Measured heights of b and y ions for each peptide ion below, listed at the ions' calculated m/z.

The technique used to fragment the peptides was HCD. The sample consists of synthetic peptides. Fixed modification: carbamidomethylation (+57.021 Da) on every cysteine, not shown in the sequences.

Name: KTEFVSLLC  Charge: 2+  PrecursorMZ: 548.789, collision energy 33
179.048 100 y1
230.150 1 b2
292.133 29 y2
346.684 1 b6^2
359.193 2 b3
405.217 1 y3
492.249 2 y4
506.261 2 b4
605.329 7 b5
692.361 5 b6
805.445 17 b7
918.529 9 b8

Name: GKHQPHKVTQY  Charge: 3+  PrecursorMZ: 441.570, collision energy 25
182.081 100 y1
186.124 34 b2
323.183 8 b3
343.180 15 b6^2
436.735 10 y7^2
451.241 22 b4
456.762 10 b8^2
507.286 22 b9^2
569.294 74 y9^2
571.315 97 b10^2
872.462 13 y7

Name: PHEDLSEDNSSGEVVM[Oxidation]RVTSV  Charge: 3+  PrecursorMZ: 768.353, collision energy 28
118.086 23 y1
205.118 100 y2
235.119 63 b2
306.166 24 y3
340.156 8 b6^2
364.162 14 b3
404.223 8 y7^2
462.191 12 b8^2
479.188 33 b4
519.212 19 b9^2
561.336 35 y5
562.728 33 b10^2
592.273 43 b5
634.755 11 b12^2
679.305 21 b6
699.276 31 b13^2
708.371 50 y6
748.810 8 b14^2
807.439 84 y7
906.508 39 y8
923.374 35 b8
949.913 14 b17^2
970.449 8 y18^2
999.447 15 b18^2
1037.417 29 b9
1049.971 7 b19^2
1092.572 29 y10
1179.604 7 y11
1268.503 10 b12
1397.545 14 b13

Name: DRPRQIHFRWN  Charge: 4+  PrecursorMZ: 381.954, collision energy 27
133.061 26 y1
263.148 17 b4^2
272.135 13 b2
301.835 60 b7^3
311.658 13 y4^2
319.140 16 y2
327.178 52 b5^2
380.188 10 y5^2
383.720 100 b6^2
402.892 63 b9^3
418.560 25 y9^3
452.249 92 b7^2
464.918 14 b10^3
470.594 8 y10^3
475.241 31 y3
525.289 7 b4
525.783 8 b8^2
622.310 81 y4

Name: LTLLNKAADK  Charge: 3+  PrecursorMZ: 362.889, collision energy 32
147.113 38 y1
215.139 76 b2
262.140 31 y2
266.658 2 y5^2
323.680 15 y6^2
328.223 5 b3
333.177 38 y3
380.222 34 y7^2
404.214 78 y4
436.764 25 y8^2
487.287 11 y9^2
532.309 39 y5
646.352 95 y6
759.436 100 y7
872.520 4 y8

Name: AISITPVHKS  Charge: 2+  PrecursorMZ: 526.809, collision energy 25
185.128 32 b2
234.145 6 y2
272.160 14 b3
284.166 1 y5^2
334.690 2 y6^2
371.204 6 y3
385.245 3 b4
391.232 5 y7^2
434.748 45 y8^2
486.292 5 b5
491.290 5 y9^2
567.325 28 y5
668.373 39 y6
781.457 12 y7
819.472 5 b8
868.489 100 y8

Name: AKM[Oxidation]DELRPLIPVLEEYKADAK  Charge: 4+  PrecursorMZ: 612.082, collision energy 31
147.113 34 y1
200.139 30 b2
218.150 49 y2
333.177 5 y3
348.190 14 y6^2
404.214 17 y4
412.711 4 y7^2
421.559 3 y11^3
427.573 4 b11^3
430.718 6 b7^2
462.202 6 b4
477.232 10 y8^2
532.309 19 y5
533.774 16 y9^2
535.787 26 b9^2
583.309 4 y10^2
584.318 11 b15^3
592.329 100 b10^2
619.028 9 y16^3
631.835 34 y11^2
640.855 21 b11^2
688.377 6 y12^2
690.389 56 b12^2
695.372 23 y6
700.384 11 y18^3
743.393 28 b19^3
746.931 16 b13^2
749.396 23 y19^3
793.445 4 y14^2
811.453 16 b14^2
824.415 23 y7
860.429 6 b7
875.974 10 b15^2
953.457 32 y8
957.506 5 b16^2
1066.542 22 y9
1183.650 16 b10
1262.663 8 y11

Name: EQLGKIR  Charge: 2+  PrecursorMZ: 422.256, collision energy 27
175.119 15 y1
237.163 3 y4^2
258.108 32 b2
288.203 26 y2
293.705 22 y5^2
357.735 8 y6^2
371.193 3 b3
416.298 12 y3
428.214 1 b4
473.319 100 y4
556.309 1 b5
586.404 94 y5
669.393 1 b6
714.462 1 y6

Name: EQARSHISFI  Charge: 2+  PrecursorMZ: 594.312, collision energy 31
132.102 6 y1
258.108 3 b2
279.170 36 y2
355.172 42 b6^2
366.202 10 y3
411.714 28 b7^2
455.230 100 b8^2
479.286 59 y4
485.247 7 b4
528.765 22 b9^2
529.791 2 y9^2
572.279 3 b5
709.338 75 b6
822.422 50 b7
909.454 19 b8
930.516 13 y8

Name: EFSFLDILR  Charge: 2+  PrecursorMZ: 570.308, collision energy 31
175.119 21 y1
277.118 7 b2
288.203 16 y2
315.203 2 y5^2
364.150 2 b3
401.287 38 y3
516.314 81 y4
629.398 100 y5
776.466 39 y6
863.499 88 y7
1010.567 4 y8

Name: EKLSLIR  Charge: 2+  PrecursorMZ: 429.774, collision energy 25
175.119 10 y1
258.145 3 b2
288.203 11 y2
301.205 1 y5^2
365.253 15 y6^2
371.229 8 b3
401.287 14 y3
458.261 1 b4
488.319 64 y4
571.345 1 b5
601.403 100 y5
729.498 1 y6

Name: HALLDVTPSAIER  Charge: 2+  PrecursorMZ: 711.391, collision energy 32
175.119 11 y1
209.103 100 b2
322.187 32 b3
336.687 1 y6^2
417.246 1 y3
435.271 13 b4
488.283 1 y4
550.298 14 b5
575.315 1 y5
649.367 6 b6
672.367 23 y6
750.414 4 b7
773.415 22 y7
872.484 30 y8
987.511 40 y9
1005.536 1 b10
1100.595 41 y10
1118.620 1 b11
1213.679 58 y11
1284.716 22 y12

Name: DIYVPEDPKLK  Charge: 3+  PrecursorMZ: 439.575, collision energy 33
147.113 16 y1
229.118 18 b2
243.176 11 y4^2
260.197 10 y2
388.292 3 y3
392.182 5 b3
413.737 100 y7^2
463.271 2 y8^2
485.345 42 y4
491.250 1 b4
600.372 9 y5
729.414 8 y6
826.467 29 y7
925.535 1 y8